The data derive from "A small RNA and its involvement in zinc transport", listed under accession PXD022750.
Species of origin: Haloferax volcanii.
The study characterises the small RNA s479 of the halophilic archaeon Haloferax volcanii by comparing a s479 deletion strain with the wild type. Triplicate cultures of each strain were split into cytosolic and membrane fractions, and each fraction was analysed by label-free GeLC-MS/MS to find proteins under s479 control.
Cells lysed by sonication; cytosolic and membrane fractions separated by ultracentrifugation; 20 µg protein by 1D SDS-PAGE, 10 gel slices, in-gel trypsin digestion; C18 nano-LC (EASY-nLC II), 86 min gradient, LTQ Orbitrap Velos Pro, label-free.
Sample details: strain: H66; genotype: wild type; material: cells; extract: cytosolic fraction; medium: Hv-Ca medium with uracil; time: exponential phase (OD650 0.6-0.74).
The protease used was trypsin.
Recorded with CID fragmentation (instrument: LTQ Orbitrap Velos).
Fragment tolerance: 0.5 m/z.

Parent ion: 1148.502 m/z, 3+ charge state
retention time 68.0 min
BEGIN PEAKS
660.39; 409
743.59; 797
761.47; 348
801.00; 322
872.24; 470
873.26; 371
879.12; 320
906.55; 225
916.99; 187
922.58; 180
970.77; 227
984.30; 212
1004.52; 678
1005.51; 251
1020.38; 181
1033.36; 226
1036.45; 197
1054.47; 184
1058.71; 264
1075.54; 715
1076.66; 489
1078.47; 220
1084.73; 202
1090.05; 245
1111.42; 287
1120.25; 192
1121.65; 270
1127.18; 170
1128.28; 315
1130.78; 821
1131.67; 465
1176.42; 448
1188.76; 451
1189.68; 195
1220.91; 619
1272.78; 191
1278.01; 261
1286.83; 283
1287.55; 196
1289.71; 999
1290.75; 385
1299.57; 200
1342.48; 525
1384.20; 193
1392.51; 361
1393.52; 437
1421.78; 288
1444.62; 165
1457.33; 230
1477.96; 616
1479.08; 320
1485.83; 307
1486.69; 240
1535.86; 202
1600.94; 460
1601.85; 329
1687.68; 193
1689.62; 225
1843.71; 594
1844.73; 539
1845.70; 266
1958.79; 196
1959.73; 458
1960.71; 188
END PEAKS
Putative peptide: IAEAM(+15.99)QPDPDDEDDEGVDPVTLANETGLDAER
Assignment confidence: fairly confident, 90%
Next best: none in contention
Modified residues: oxidation on M5; Cleavages seen: 11 of 31; Protein match: DNA-directed RNA polymerase subunit Rpo1N (rpo1N, A0A558GC89); Location: 179-210; Taxon: Haloferax volcanii; Measured neutral mass: 3442.484 Da
Ion assignments:
BEGIN PEAKS
660.39; 409 [y(6) or b(6)]
743.59; 797 [y(14) 2+]
761.47; 348 [y(7)]
801.00; 322 [y(15) 2+]
872.24; 470 [none]
873.26; 371 [none]
879.12; 320 [y(17) 2+]
906.55; 225 [none]
916.99; 187 [none]
922.58; 180 [b(17) 2+]
970.77; 227 [none]
984.30; 212 [none]
1004.52; 678 [y(9)]
1005.51; 251 [y(9) isotope]
1020.38; 181 [none]
1033.36; 226 [none]
1036.45; 197 [none]
1054.47; 184 [none]
1058.71; 264 [y(20) 2+]
1075.54; 715 [y(10)]
1076.66; 489 [y(10) isotope]
1078.47; 220 [none]
1084.73; 202 [none]
1090.05; 245 [none]
1111.42; 287 [none]
1120.25; 192 [none]
1121.65; 270 [none]
1127.18; 170 [none]
1128.28; 315 [b(21) 2+]
1130.78; 821 [none]
1131.67; 465 [none]
1176.42; 448 [none]
1188.76; 451 [y(11)]
1189.68; 195 [y(11) isotope]
1220.91; 619 [b(23) 2+]
1272.78; 191 [none]
1278.01; 261 [none]
1286.83; 283 [y(24) 2+]
1287.55; 196 [none]
1289.71; 999 [y(12)]
1290.75; 385 [y(12) isotope]
1299.57; 200 [none]
1342.48; 525 [b(25) 2+]
1384.20; 193 [none]
1392.51; 361 [y(26) 2+ or b(26) 2+]
1393.52; 437 [none]
1421.78; 288 [none]
1444.62; 165 [none]
1457.33; 230 [none]
1477.96; 616 [b(28) 2+]
1479.08; 320 [none]
1485.83; 307 [y(14)]
1486.69; 240 [y(14) isotope]
1535.86; 202 [none]
1600.94; 460 [y(15)]
1601.85; 329 [y(15) isotope]
1687.68; 193 [b(15)]
1689.62; 225 [none]
1843.71; 594 [b(17)]
1844.73; 539 [b(17) isotope]
1845.70; 266 [none]
1958.79; 196 [b(18)]
1959.73; 458 [none]
1960.71; 188 [none]
END PEAKS